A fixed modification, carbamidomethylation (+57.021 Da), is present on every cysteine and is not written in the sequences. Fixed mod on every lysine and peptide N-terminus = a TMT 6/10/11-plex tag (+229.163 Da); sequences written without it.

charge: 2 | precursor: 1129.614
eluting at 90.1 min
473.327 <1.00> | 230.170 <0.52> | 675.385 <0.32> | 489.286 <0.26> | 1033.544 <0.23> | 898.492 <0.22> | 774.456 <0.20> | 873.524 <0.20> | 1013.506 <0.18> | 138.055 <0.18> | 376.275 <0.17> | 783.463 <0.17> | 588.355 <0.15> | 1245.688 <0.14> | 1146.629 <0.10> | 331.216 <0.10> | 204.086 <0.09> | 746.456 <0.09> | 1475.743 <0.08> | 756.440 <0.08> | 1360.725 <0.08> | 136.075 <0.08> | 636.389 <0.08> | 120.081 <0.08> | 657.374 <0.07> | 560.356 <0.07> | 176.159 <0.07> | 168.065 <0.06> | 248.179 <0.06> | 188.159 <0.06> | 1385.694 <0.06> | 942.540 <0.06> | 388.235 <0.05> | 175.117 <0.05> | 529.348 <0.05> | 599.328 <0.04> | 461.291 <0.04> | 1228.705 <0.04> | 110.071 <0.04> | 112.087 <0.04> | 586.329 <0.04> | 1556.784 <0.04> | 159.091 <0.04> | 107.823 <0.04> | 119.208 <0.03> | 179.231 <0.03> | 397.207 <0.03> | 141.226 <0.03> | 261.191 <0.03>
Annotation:
120.081: imm F
136.075: imm Y
230.170: whole tag
331.216: b1
376.275: y1
388.235: b2
461.291: a3
473.327: y2
489.286: b3
560.356: a4
588.355: b4
636.389: y3
657.374: b5-H2O
675.385: b5
746.456: a6
756.440: b6-H2O
774.456: b6
783.463: y4
873.524: b7
898.492: y5
1013.506: y6
1033.544: b8
1146.629: b9
1245.688: b10
1360.725: b11
1385.694: y9
1475.743: b12
Proposed sequence: TGTVSVVCLVN(deam)DFYPK (confidence 99%)
PTMs: deamidation on N11; Theoretical neutral mass: 2257.2070 Da; Bond coverage: 15 of 15; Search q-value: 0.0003; Precursor neutral mass: 2257.213 Da; Order taken from the database: none

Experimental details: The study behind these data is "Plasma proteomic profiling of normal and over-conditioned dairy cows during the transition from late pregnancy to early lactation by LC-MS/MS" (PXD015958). The sample analysed here came from Bos taurus. The study asks how the plasma proteome of dairy cows changes during the transition from late pregnancy to early lactation, and whether it differs between over-conditioned (high body condition score) and normal cows. Plasma from 5 cows per group at days -49, +7 and +21 relative to calving was measured by TMT 10plex quantitative proteomics, with a pooled internal standard in each plex. Experimental condition: strain: Holstein; material: blood plasma. Digestion: trypsin. What were the spectra measured on? Q Exactive Plus.